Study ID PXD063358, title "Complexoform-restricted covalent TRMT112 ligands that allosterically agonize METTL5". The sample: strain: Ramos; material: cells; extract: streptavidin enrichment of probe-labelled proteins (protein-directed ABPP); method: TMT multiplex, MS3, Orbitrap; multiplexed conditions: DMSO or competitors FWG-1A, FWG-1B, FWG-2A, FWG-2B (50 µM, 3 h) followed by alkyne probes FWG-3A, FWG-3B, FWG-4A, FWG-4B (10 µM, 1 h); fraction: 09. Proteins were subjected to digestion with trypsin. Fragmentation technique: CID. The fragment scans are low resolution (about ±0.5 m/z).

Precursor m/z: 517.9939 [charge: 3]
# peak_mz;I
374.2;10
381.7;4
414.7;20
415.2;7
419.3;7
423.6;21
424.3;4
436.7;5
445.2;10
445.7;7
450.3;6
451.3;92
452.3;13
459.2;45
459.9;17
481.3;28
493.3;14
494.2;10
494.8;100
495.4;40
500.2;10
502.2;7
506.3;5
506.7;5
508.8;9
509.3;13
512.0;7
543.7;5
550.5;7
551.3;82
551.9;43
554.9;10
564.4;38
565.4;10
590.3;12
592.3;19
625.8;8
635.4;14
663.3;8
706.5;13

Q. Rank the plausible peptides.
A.
1. (tmtpro)-VNQTVAALK(tmtpro)	99%

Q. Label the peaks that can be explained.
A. y1 (451.3), y2 (564.4), y3 (635.4), y4 (706.5), b4^2+ (374.2), b5^2+ (423.6), b6^2+ (459.2), b7^2+ (494.8), b8^2+ (551.3), y1 isotope (452.3), y2 isotope (565.4)

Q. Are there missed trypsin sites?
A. Count: 0.

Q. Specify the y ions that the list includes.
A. y1, y2, y3 and y4.

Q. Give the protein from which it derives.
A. Ribonuclease H2 subunit B (RNASEH2B, Q5TBB1), residues 171 to 179.

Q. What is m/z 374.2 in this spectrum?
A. What appears at m/z 374.2 is b4^2+, namely the first 4 residues (VNQT), charge 2+.